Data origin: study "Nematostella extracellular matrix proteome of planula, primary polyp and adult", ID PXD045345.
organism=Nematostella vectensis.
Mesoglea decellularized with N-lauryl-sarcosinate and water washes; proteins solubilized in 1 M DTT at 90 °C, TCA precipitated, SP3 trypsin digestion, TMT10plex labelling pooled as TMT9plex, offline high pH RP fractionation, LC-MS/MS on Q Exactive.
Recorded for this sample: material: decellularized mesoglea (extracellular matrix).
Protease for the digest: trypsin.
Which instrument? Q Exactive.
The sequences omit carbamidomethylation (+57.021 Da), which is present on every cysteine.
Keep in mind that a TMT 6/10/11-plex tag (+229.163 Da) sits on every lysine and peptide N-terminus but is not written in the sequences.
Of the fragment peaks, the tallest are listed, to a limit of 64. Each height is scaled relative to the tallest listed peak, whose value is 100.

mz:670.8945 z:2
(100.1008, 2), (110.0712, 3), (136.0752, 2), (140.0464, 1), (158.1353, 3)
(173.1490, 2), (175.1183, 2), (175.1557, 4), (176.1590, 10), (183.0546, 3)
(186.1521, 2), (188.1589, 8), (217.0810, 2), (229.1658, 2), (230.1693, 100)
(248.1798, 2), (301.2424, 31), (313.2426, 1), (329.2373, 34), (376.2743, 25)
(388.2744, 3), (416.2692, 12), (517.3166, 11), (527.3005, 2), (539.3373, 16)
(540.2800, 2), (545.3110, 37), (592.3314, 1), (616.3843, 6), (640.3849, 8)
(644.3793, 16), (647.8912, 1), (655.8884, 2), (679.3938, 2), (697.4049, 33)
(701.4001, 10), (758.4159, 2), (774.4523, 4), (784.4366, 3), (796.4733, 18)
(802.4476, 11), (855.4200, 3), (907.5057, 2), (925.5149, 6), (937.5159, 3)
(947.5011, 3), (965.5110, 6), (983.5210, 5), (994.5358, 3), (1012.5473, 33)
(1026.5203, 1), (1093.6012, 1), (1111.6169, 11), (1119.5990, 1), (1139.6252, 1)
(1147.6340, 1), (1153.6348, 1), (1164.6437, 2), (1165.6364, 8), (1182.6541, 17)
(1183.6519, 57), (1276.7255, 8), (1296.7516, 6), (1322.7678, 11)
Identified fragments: y1 +K 376.27, y2 +Y 539.34, y3 +T 640.38, y4 +G 697.40, y5 +V 796.47, y6 +E 925.51, y7 +S 1012.55, b1 +V 329.24, b2 +S 416.27, b3 +E 545.31, b4 +V 644.38, b5 +G 701.40, b6 +T 802.45, b7 +Y 965.51, y4-H2O 679.39, y6-H2O 907.51, y7-H2O 994.54, b3-H2O 527.30, b6-H2O 784.44, b7-H2O 947.50, a1 301.24, a2 388.27, a3 517.32, a4 616.38, a6 774.45, a7 937.52, SE internal 217.08, imm Y 136.08, whole tag 230.17
Possible sequences: {"VSEVGTYK": "99%"}
PTMs: only the fixed ones
Chemical formula: C55[13C]8H103N11[15N]2O18
Explained intensity: 70%
Backbone bonds with an ion: 7 of 7
Neutral mass: 1339.774 Da
Residues the ladder does not order: none